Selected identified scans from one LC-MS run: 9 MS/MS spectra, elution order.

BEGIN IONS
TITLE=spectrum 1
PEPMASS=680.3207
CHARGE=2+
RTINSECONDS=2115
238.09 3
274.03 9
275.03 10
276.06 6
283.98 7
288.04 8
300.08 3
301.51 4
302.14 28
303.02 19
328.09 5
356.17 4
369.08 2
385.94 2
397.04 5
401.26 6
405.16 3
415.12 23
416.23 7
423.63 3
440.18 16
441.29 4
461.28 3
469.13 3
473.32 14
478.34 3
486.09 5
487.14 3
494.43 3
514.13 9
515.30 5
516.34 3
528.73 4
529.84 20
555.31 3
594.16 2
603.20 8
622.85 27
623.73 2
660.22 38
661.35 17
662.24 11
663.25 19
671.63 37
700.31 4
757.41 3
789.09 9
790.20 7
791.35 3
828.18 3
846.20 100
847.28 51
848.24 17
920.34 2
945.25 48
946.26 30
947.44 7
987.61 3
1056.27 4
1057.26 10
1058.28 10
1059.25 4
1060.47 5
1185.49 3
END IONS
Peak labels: 440.18 -> y3 +HQR, 603.20 -> y4 +Y, 660.22 -> y5 +G, 789.09 -> y6 +E, 846.20 -> y7 +G, 423.63 -> y7²⁺, 945.25 -> y8 +V, 473.32 -> y8²⁺, 529.84 -> y9²⁺ +I, 594.16 -> y10²⁺ +E, 622.85 -> y11²⁺ +G, 302.14 -> b3 +DGE, 415.12 -> b4 +I, 514.13 -> b5 +V, 700.31 -> b7 +GE, 757.41 -> b8 +G, 920.34 -> b9 +Y, 1057.26 -> b10 +H, 1185.49 -> b11 +Q, 828.18 -> y7-H2O, 283.98 -> b3-H2O, 397.04 -> b4-H2O, 274.03 -> a3, 486.09 -> a5, 671.63 -> precursor-H2O²⁺, 416.23 -> b4 isotope, 441.29 -> y3 isotope, 661.35 -> y5 isotope, 847.28 -> y7 isotope, 946.26 -> y8 isotope
Peptide candidates:
#1 DGEIVGEGYHQR (99%)
Modifications: none; Intensity explained: 73%; From protein: Riboflavin biosynthesis protein RibD (ribD, P25539); Organism: Escherichia coli; Residues whose order the peaks leave open: none

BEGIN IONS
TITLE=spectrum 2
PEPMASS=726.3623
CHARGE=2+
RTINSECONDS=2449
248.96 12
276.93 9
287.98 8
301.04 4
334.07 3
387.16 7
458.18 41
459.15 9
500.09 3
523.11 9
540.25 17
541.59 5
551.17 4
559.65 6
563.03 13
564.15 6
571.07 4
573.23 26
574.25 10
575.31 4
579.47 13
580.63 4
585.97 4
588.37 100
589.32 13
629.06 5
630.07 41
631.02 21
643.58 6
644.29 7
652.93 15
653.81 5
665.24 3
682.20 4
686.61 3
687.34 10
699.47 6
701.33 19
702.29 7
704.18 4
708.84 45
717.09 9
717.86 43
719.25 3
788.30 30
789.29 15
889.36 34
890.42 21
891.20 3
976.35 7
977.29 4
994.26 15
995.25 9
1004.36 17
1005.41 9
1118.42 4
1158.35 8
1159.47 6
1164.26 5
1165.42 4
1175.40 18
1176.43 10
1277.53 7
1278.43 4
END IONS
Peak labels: 287.98 -> y2 +LR, 387.16 -> y3 +V, 458.18 -> y4 +A, 573.23 -> y5 +D, 701.33 -> y6 +K, 788.30 -> y7 +S, 889.36 -> y8 +T, 1004.36 -> y9 +D, 1118.42 -> y10 +N, 559.65 -> y10²⁺, 1175.40 -> y11 +G, 588.37 -> y11²⁺, 652.93 -> y12²⁺ +E, 276.93 -> b2 +FE, 334.07 -> b3 +G, 563.03 -> b5 +ND, 994.26 -> b9, 1164.26 -> b11 +AV, 1277.53 -> b12 +L, 1158.35 -> y11-NH3, 976.35 -> b9-H2O, 248.96 -> a2, 717.09 -> precursor-H2O²⁺, 459.15 -> y4 isotope, 564.15 -> b5 isotope, 574.25 -> y5 isotope, 702.29 -> y6 isotope, 789.29 -> y7 isotope, 890.42 -> y8 isotope, 995.25 -> b9 isotope, 1005.41 -> y9 isotope, 1159.47 -> y11-NH3 isotope, 1165.42 -> b11 isotope, 1176.43 -> y11 isotope, 1278.43 -> b12 isotope
Peptide candidates:
#1 FEGNDTSKDAVLR (99%)
Modifications: none; Intensity explained: 64%; From protein: Outer membrane protein assembly factor BamA (bamA, P0A942); Organism: Escherichia coli; Residues whose order the peaks leave open: none

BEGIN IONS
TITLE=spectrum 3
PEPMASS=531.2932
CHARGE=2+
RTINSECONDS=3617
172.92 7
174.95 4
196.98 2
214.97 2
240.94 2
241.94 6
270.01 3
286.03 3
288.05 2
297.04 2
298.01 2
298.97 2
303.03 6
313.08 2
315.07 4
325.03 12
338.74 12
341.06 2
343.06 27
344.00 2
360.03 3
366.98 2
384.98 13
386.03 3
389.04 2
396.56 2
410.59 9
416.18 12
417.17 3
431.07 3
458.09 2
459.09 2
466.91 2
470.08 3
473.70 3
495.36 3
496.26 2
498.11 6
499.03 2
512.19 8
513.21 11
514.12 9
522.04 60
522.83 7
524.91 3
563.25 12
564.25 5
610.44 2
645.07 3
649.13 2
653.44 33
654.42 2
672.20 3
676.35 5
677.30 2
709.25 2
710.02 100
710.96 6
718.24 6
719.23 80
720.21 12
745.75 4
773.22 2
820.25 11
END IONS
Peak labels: 174.95 -> y1 +R, 459.09 -> y4 +NVA, 719.23 -> y6 +PY, 820.25 -> y7 +T, 410.59 -> y7²⁺, 241.94 -> b3 +AGL, 343.06 -> b4 +T, 325.03 -> b4-H2O, 315.07 -> a4, 522.04 -> precursor-H2O²⁺, 720.21 -> y6 isotope
Peptide candidates:
#1 AGLTPYNVAR (99%)
Modifications: none; Intensity explained: 40%; From protein: 23S rRNA (uracil(747)-C(5))-methyltransferase RlmC (rlmC, Q8X6Q5); Organism: Escherichia coli; Residues whose order the peaks leave open: A1-L3, P5-Y6, N7-A9

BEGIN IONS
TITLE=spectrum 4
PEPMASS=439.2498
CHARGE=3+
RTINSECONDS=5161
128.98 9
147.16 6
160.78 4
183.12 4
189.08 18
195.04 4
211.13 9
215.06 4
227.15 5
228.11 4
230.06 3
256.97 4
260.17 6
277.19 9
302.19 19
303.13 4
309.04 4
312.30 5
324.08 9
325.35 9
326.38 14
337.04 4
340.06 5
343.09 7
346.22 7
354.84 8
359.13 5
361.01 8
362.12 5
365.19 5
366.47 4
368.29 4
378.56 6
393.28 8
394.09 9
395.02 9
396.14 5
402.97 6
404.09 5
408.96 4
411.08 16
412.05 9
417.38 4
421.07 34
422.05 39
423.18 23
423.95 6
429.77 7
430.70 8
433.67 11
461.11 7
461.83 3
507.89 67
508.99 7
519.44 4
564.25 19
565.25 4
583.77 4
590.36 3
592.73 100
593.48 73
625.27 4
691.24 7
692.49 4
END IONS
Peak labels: 147.16 -> y1 +K, 590.36 -> y5, 691.24 -> y6 +T, 507.89 -> y9²⁺ +PIL, 564.25 -> y10²⁺ +L, 592.73 -> y11²⁺ +G, 189.08 -> b2 +MG, 302.19 -> b3 +L, 625.27 -> b6 +PIL, 354.84 -> b7-H2O²⁺
Peptide candidates:
#1 MGLPILTEGKEK (99%)
Modifications: none; Intensity explained: 34%; From protein: Septum site-determining protein MinC (minC, Q8XDN0); Organism: Escherichia coli; Residues whose order the peaks leave open: P4-L6, E8-E11

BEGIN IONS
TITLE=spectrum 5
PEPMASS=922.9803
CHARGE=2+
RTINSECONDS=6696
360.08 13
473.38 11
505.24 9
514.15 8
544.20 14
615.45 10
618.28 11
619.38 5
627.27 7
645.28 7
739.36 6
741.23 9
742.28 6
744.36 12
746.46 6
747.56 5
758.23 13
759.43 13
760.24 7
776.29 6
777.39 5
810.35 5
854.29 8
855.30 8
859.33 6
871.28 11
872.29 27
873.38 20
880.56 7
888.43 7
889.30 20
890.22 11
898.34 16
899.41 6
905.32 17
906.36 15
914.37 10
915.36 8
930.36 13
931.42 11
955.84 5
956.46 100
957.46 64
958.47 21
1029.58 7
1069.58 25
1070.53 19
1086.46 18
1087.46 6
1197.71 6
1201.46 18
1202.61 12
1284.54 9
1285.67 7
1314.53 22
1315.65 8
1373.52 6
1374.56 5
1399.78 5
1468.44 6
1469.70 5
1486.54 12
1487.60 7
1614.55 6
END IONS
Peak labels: 505.24 -> y5, 618.28 -> y6 +L, 746.46 -> y7 +Q, 859.33 -> y8 +L, 956.46 -> y9 +P, 1069.58 -> y10 +L, 1197.71 -> y11 +Q, 1284.54 -> y12 +S, 776.29 -> b7, 889.30 -> b8 +L, 544.20 -> b5-NH3, 758.23 -> b7-H2O, 871.28 -> b8-H2O, 872.29 -> b8-NH3, 619.38 -> y6 isotope, 890.22 -> b8 isotope, 957.46 -> y9 isotope, 1070.53 -> y10 isotope, 1285.67 -> y12 isotope
Peptide candidates:
#1 LSMDNSQLPLQLTGEAK (99%)
Modifications: none; Intensity explained: 46%; From protein: Probable phospholipid transport protein YdbH (ydbH, P52645); Organism: Escherichia coli; Residues whose order the peaks leave open: L1-N5, T13-K17

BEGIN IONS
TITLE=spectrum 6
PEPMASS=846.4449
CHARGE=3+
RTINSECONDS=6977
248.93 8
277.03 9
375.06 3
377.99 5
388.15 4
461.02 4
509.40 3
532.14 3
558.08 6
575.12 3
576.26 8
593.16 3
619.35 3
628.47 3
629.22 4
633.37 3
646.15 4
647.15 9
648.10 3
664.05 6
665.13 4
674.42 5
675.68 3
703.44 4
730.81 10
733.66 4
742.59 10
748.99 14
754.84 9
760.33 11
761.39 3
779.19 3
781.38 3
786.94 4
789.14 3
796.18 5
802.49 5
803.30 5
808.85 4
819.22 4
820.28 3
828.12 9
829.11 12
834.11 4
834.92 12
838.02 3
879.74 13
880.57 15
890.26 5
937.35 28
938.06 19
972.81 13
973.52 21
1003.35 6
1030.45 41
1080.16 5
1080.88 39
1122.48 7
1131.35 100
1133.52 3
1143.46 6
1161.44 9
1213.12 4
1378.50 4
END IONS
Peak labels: 375.06 -> y3 +LSR, 730.81 -> y13²⁺, 786.94 -> y14²⁺ +L, 879.74 -> y16²⁺ +GE, 972.81 -> y18²⁺ +AD, 1030.45 -> y19²⁺ +N, 1080.88 -> y20²⁺ +T, 1131.35 -> y21²⁺ +T, 277.03 -> b2 +LY, 377.99 -> b3 +T, 593.16 -> b5 +TN, 779.19 -> b7 +AD, 703.44 -> b13²⁺, 575.12 -> b5-H2O, 576.26 -> b5-NH3, 646.15 -> b6-H2O, 819.22 -> b8-NH3, 248.93 -> a2, 647.15 -> b6-NH3 or b12²⁺, 937.35 -> y17²⁺ or a9
Peptide candidates:
#1 LYTTNADGELITIDTADNKILSR (90%)
Modifications: none; Intensity explained: 53%; From protein: Uncharacterized protein YncE (yncE, Q8X9X2); Organism: Escherichia coli; Residues whose order the peaks leave open: L1-Y2, A6-D7, G8-E9, I11-I13, D14-I20, L21-R23

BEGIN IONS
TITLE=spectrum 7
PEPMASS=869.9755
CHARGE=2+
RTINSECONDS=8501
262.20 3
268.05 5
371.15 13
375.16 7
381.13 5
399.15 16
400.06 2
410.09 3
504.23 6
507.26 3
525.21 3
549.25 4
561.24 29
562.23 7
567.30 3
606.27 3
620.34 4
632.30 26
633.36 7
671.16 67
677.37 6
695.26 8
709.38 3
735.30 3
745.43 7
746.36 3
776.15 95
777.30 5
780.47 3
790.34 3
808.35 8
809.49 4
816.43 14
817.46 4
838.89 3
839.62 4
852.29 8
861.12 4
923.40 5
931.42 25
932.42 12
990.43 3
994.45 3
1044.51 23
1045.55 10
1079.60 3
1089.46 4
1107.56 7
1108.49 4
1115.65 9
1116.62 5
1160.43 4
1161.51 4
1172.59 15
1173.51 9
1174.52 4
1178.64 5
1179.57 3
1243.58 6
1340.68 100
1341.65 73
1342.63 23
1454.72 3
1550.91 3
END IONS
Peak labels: 262.20 -> y2 +SR, 375.16 -> y3 +L, 504.23 -> y4 +E, 561.24 -> y5 +G, 632.30 -> y6 +A, 745.43 -> y7 +L, 816.43 -> y8 +A, 931.42 -> y9 +D, 1044.51 -> y10 +I, 1115.65 -> y11 +A, 1172.59 -> y12 +G, 1243.58 -> y13 +A, 1340.68 -> y14 +P, 671.16 -> y14²⁺, 1550.91 -> y16 +PL, 776.15 -> y16²⁺, 399.15 -> b4, 567.30 -> b6 +PA, 695.26 -> b8 +GA, 808.35 -> b9 +I, 923.40 -> b10 +D, 994.45 -> b11 +A, 1107.56 -> b12 +L, 1178.64 -> b13 +A, 268.05 -> b3-H2O, 381.13 -> b4-H2O, 549.25 -> b6-H2O, 606.27 -> b7-H2O, 677.37 -> b8-H2O, 790.34 -> b9-H2O, 1089.46 -> b12-H2O, 371.15 -> a4, 780.47 -> a9, 1079.60 -> a12, 400.06 -> b4 isotope, 562.23 -> y5 isotope, 633.36 -> y6 isotope, 746.36 -> y7 isotope, 809.49 -> b9 isotope, 817.46 -> y8 isotope, 932.42 -> y9 isotope, 1045.55 -> y10 isotope, 1108.49 -> b12 isotope, 1116.62 -> y11 isotope, 1173.51 -> y12 isotope, 1179.57 -> b13 isotope, 1341.65 -> y14 isotope
Peptide candidates:
#1 TSPLPAGAIDALAGELSR (99%)
Modifications: none; Intensity explained: 89%; From protein: DNA damage-inducible protein I (dinI, P0ABR3); Organism: Escherichia coli; Residues whose order the peaks leave open: T1-S2, P3-L4, S17-R18

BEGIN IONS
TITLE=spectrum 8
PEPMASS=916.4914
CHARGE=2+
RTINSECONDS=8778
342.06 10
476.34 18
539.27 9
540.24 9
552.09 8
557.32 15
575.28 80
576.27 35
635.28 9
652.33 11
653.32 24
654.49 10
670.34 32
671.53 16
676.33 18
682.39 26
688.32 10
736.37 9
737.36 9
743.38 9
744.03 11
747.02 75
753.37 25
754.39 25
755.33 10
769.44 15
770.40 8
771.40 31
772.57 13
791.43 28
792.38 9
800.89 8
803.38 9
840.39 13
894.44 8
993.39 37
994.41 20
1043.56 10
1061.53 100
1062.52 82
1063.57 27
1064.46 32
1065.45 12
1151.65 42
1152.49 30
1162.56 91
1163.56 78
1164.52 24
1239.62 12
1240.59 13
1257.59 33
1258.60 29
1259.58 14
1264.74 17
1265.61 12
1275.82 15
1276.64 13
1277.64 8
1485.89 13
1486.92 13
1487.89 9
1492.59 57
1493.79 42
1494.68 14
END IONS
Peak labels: 575.28 -> y5, 688.32 -> y6 +L, 1061.53 -> y9 +PFE, 1162.56 -> y10 +T, 1485.89 -> y13 +PLL, 670.34 -> b6, 771.40 -> b7 +T, 1257.59 -> b11, 1043.56 -> y9-H2O, 539.27 -> b5-H2O, 540.24 -> b5-NH3, 652.33 -> b6-H2O, 653.32 -> b6-NH3, 753.37 -> b7-H2O, 1239.62 -> b11-H2O, 1240.59 -> b11-NH3, 840.39 -> a8, 557.32 -> b5 or y5-H2O, 743.38 -> a7 or y13²⁺, 576.27 -> y5 isotope, 654.49 -> b6-NH3 isotope, 671.53 -> b6 isotope, 772.57 -> b7 isotope, 1062.52 -> y9 isotope, 1163.56 -> y10 isotope, 1486.92 -> y13 isotope
Peptide candidates:
#1 MTNPLLTPFELPPFSK (90%)
Modifications: none; Intensity explained: 51%; From protein: Oligopeptidase A (prlC, P27298); Organism: Escherichia coli; Residues whose order the peaks leave open: M1-N3, P4-L6, P8-E10, P12-K16

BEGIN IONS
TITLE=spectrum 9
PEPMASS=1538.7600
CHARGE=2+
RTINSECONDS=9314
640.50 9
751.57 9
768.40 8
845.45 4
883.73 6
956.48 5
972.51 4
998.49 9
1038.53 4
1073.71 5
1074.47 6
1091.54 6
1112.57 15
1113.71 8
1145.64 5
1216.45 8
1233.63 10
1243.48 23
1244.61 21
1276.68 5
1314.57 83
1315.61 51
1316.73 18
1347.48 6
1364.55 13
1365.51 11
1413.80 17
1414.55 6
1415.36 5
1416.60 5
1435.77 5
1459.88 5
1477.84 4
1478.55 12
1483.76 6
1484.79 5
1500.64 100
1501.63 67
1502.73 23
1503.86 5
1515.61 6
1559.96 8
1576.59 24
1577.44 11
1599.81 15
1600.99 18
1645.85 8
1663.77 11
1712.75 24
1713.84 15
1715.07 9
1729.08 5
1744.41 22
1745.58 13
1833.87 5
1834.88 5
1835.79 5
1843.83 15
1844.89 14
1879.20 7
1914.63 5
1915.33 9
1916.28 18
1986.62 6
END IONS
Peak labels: 640.50 -> y6, 768.40 -> y7 +Q, 998.49 -> y9 +DD, 1112.57 -> y10 +N, 1243.48 -> y11 +M, 1314.57 -> y12 +A, 1413.80 -> y13 +V, 1500.64 -> y14 +S, 1599.81 -> y15 +V, 1712.75 -> y16 +L, 1843.83 -> y17 +M, 1091.54 -> b11, 1233.63 -> b13 +AA, 1364.55 -> b14 +M, 1576.59 -> b16 +LV, 1663.77 -> b17 +S, 1833.87 -> b19 +VA, 1483.76 -> y14-NH3, 972.51 -> b10-H2O, 1074.47 -> b11-NH3, 1216.45 -> b13-NH3, 1347.48 -> b14-NH3, 1645.85 -> b17-H2O, 1113.71 -> y10 isotope, 1244.61 -> y11 isotope, 1315.61 -> y12 isotope, 1365.51 -> b14 isotope, 1484.79 -> y14-NH3 isotope, 1501.63 -> y14 isotope, 1577.44 -> b16 isotope, 1600.99 -> y15 isotope, 1713.84 -> y16 isotope, 1834.88 -> b19 isotope, 1844.89 -> y17 isotope
Peptide candidates:
#1 AANAFDVDGETAAMLVSVAMNDDQPIAVLK (99%)
Modifications: none; Intensity explained: 73%; From protein: Multiphosphoryl transfer protein (fruB, P69812); Organism: Escherichia coli; Residues whose order the peaks leave open: A1-T11, P25-K30

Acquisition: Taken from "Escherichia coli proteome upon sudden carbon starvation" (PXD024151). Sample from Escherichia coli. Digest: trypsin. How were the spectra acquired? On LTQ Orbitrap Elite, using CID. The fragment scans are low resolution (about ±0.5 m/z).